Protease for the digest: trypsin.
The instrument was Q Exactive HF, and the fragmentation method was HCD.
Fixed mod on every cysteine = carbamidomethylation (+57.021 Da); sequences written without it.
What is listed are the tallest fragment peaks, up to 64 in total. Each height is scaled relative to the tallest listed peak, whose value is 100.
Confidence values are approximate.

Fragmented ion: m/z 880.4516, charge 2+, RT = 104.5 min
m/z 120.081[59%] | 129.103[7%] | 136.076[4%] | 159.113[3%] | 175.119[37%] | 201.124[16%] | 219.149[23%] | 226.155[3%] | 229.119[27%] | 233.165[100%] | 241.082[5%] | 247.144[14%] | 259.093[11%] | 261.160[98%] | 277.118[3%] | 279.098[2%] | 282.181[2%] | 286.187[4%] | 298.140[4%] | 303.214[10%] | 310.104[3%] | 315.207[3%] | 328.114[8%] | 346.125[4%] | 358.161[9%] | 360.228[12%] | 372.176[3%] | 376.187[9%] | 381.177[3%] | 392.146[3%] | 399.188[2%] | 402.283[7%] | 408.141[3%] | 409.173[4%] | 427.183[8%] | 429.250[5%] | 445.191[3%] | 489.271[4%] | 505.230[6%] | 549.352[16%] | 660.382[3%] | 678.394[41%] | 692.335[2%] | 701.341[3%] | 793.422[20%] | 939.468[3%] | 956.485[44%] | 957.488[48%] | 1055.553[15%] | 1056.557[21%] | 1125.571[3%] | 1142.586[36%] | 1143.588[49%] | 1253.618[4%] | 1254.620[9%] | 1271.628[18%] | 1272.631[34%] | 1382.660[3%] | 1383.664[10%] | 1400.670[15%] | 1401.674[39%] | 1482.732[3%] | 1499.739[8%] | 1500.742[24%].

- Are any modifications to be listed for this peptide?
  No, there is none to report.

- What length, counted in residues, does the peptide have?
  14 residues long.

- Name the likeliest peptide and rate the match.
  IFVEESVYDEFVKR (very strong, 99%)

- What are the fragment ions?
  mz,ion
233.165,a2
261.160,b2
120.081,imm. F
1143.588,y9+i
957.488,y7+i
956.485,y7
678.394,y5
175.119,y1
1142.586,y9
229.119,internal VE
219.149,internal FV-CO
793.422,y6
1271.628,y10
549.352,y4
201.124,internal VE-CO
1055.553,y8
1400.670,y11
247.144,internal FV
360.228,b3
259.093,internal EE
303.214,y2
376.187,internal FVE
358.161,internal VEE
328.114,internal EES-H2O
1499.739,y12
402.283,y3
505.230,internal FVEE
241.082,internal EE-H2O
346.125,internal EES
286.187,y2-NH3
489.271,b4
1253.618,y10-H2O
136.076,imm. Y
445.191,internal VEES
1382.660,y11-H2O
408.141,internal YDE
277.118,internal EF
660.382,y5-H2O
392.146,internal DEF
279.098,internal YD

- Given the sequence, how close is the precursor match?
  Computed m/z 880.4487, giving +3.3 ppm error.